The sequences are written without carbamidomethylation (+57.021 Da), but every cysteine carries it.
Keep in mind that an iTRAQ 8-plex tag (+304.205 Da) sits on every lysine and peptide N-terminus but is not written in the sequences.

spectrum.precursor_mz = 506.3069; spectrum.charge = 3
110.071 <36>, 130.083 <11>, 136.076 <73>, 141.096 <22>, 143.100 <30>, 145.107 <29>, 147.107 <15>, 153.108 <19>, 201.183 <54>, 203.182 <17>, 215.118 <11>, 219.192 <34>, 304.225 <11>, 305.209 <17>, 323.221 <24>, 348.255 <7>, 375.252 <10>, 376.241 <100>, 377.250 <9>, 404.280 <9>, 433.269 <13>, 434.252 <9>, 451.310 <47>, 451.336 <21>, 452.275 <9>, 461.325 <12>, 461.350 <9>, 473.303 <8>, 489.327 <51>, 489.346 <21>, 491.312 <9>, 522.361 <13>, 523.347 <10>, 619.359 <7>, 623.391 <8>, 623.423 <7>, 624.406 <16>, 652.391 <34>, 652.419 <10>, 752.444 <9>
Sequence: AIYLETAK
Confidence: high
Elemental formula: C56[13C]14H117N15[15N]2O19
Intensity explained: 45%
Bonds covered: 7 of 7
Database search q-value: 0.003
Species: Arachis hypogaea
Order taken from the database: none
Fragment ions: 136.076 [imm(Y)] | 305.209 [tag ion] | 348.255 [a1] | 376.241 [b1] | 433.269 [y5(2+)] | 451.310 [y1] | 489.327 [b2] | 522.361 [y2] | 623.391 [y3] | 624.406 [a3] | 652.391 [b3] | 752.444 [y4]

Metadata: In terms of species, the sample is from Arachis hypogaea. Conditions of this sample: run type: fraction series; material: shell; extract: high-pH reversed-phase peptide fraction; itraq channels: mixed treatment conditions. enzyme=trypsin. The experiment used TripleTOF 5600 as its mass spectrometer.